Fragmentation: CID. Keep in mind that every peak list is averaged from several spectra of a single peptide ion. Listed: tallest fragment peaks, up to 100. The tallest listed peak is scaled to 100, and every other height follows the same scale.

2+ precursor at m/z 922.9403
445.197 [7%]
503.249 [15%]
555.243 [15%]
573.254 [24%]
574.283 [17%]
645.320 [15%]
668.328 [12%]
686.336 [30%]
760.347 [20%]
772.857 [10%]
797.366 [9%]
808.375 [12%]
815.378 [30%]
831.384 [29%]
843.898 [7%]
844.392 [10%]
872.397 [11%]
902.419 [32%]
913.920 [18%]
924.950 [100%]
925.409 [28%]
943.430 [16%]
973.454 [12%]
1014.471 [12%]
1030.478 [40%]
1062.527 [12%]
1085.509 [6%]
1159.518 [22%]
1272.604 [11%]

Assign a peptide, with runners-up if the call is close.
ASAAGSGALEGAAADAAGAAER 99%

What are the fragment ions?
1030.478,y12+
902.419,y10+
815.378,b10+
686.336,b9+
831.384,y9+
573.254,b8+
1159.518,y13+
760.347,y8+
913.920,precursor-H2O++
574.283,y6+
943.430,b12+
503.249,y5+
555.243,b8-H2O+
645.320,y7+
668.328,b9-H2O+
973.454,y11+
1014.471,b13+
808.375,y19++
872.397,b11+
1272.604,y14+
772.857,y18++
844.392,a11+
797.366,b10-H2O+
445.197,b6+
843.898,y20++
1085.509,b14+

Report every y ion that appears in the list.
y5, y6, y7, y8, y9, y10, y11, y12, y13, y14, y18, y19 and y20.

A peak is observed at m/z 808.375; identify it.
Identity of m/z 808.375: y19++ - the last 19 residues (AGSGALEGAAADAAGAAER), charge 2+.